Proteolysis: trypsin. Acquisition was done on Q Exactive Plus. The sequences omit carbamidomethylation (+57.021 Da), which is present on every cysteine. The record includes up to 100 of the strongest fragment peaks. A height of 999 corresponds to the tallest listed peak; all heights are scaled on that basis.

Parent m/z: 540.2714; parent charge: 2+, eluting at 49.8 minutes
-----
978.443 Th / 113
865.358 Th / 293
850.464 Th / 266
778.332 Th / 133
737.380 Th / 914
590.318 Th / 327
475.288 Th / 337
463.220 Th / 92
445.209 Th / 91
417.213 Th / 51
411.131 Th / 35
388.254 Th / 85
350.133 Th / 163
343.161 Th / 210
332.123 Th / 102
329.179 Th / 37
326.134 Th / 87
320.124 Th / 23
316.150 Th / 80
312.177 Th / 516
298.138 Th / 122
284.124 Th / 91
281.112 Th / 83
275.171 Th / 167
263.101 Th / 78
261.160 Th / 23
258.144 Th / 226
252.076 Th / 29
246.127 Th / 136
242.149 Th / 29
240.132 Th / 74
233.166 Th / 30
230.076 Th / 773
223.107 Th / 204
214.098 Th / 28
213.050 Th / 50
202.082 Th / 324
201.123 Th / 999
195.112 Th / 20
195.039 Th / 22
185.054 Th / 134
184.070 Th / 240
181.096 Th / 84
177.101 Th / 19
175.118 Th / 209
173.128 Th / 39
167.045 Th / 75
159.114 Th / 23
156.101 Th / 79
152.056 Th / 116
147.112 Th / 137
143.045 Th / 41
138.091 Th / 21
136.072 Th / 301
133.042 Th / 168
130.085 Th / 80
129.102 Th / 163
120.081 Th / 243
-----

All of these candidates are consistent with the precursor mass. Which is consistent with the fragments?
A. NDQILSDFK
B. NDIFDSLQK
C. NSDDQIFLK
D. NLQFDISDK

Selected: B, NDIFDSLQK.

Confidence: almost certain
Annotation: 147.112 -> y1 | 275.171 -> y2 | 388.254 -> y3 | 475.288 -> y4 | 590.318 -> y5 | 737.380 -> y6 | 850.464 -> y7 | 230.076 -> b2 | 343.161 -> b3 | 129.102 -> y1-H2O | 130.085 -> y1-NH3 | 258.144 -> y2-NH3 | 213.050 -> b2-NH3 | 326.134 -> b3-NH3 | 202.082 -> a2 | 173.128 -> int SL-CO | 201.123 -> int SL | 233.166 -> int IF-CO | 242.149 -> int LQ | 261.160 -> int IF | 263.101 -> int FD | 298.138 -> int DSL-H2O | 316.150 -> int DSL | 329.179 -> int SLQ | 332.123 -> int FDS-H2O | 350.133 -> int FDS | 463.220 -> int IFDS | 120.081 -> imm F